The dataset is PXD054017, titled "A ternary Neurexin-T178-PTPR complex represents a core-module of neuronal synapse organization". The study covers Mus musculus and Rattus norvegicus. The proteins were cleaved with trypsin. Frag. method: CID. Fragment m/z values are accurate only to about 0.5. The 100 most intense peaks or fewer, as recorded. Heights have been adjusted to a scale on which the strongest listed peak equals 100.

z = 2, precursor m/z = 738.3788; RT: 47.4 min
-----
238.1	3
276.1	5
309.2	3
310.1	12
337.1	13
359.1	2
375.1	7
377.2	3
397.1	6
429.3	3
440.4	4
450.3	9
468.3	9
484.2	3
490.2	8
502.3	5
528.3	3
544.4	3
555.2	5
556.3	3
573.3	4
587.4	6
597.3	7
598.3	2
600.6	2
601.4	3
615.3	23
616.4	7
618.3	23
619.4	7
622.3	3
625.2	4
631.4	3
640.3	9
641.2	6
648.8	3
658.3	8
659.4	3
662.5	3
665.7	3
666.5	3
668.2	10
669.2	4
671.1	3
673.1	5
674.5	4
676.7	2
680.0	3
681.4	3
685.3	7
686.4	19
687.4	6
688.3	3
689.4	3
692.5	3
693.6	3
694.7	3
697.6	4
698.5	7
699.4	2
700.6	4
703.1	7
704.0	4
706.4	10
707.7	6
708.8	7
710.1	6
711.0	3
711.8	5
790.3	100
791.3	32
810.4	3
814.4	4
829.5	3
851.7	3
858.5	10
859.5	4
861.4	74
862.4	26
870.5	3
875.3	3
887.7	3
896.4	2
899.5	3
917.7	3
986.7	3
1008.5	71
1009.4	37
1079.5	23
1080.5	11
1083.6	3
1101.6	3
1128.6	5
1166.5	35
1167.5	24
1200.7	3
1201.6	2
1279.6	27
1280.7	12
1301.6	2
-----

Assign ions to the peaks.
276.1 [y2], 375.1 [y3], 490.2 [y4], 618.3 [y5], 790.3 [y7], 861.4 [y8], 1008.5 [y9], 1079.5 [y10], 1166.5 [y11], 1279.6 [y12], 640.3 [y12^2], 310.1 [b3], 397.1 [b4], 468.3 [b5], 615.3 [b6], 686.4 [b7], 858.5 [b9], 1101.6 [b11], 1200.7 [b12], 1301.6 [b13], 450.3 [b5-18], 597.3 [b6-18], 587.4 [a6], 658.3 [a7], 598.3 [b6-18 iso1], 616.4 [b6 iso1], 619.4 [y5 iso1], 687.4 [b7 iso1], 791.3 [y7 iso1], 859.5 [b9 iso1], 862.4 [y8 iso1], 1009.4 [y9 iso1], 1080.5 [y10 iso1], 1167.5 [y11 iso1], 1201.6 [b12 iso1], 1280.7 [y12 iso1]

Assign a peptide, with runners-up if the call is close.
{"PVISAFAGDQDVTR": "firm"}

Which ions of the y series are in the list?
y2, y3, y4, y5, y7, y8, y9, y10, y11 and y12.

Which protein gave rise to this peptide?
Cerebellin-1 (Cbln1, Q9R171, Mus musculus), residues 137 to 150 (not unique: other genes encoding it, 3).